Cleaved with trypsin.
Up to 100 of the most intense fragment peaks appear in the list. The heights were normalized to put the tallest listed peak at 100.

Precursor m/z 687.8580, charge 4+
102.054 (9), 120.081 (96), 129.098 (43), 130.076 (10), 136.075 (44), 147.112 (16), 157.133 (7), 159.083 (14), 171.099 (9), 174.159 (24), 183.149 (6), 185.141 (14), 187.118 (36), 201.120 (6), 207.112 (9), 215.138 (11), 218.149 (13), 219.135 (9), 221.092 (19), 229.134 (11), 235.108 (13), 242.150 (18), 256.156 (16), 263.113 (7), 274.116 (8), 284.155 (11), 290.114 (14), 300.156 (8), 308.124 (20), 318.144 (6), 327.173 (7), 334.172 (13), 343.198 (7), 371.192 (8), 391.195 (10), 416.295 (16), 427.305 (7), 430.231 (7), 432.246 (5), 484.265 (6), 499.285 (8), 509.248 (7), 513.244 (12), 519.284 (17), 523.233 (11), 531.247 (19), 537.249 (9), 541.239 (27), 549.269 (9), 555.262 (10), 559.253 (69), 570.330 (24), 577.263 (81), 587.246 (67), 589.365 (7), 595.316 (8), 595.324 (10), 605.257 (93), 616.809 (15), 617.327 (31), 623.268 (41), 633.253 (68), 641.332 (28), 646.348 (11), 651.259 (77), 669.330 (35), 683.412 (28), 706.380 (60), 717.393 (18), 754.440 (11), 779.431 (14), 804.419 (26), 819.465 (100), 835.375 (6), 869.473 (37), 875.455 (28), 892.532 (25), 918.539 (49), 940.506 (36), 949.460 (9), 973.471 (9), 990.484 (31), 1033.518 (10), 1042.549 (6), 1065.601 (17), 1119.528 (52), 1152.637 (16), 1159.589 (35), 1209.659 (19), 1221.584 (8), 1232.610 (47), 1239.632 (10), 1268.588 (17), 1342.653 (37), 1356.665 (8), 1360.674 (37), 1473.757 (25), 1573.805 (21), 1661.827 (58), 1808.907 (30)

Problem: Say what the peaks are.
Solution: 147.112 is y1 +K; 416.295 is y3 +LR; 646.348 is y5 +DD; 717.393 is y6 +A; 804.419 is y7 +S; 875.455 is y8 +A; 990.484 is y9 +D; 1119.528 is y10 +E; 1232.610 is y11 +I; 616.809 is y11(2+); 1360.674 is y12 +Q; 1473.757 is y13 +L; 1661.827 is y15 +ST; 1808.907 is y16 +F; 1033.518 is y19(2+) +ADA; 499.285 is b5; 570.330 is b6 +A; 683.412 is b7 +L; 754.440 is b8 +A; 869.473 is b9 +D; 940.506 is b10 +A; 973.471 is y9-NH3; 1342.653 is y12-H2O; 300.156 is int. VEA; 343.198 is int. TLQ; 371.192 is int. QIE; 430.231 is int. STLQ; 102.054 is E immonium; 120.081 is F immonium

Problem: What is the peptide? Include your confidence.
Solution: AKVEAALADAFSTLQIEDASADDLRK
Probability correct: 0.99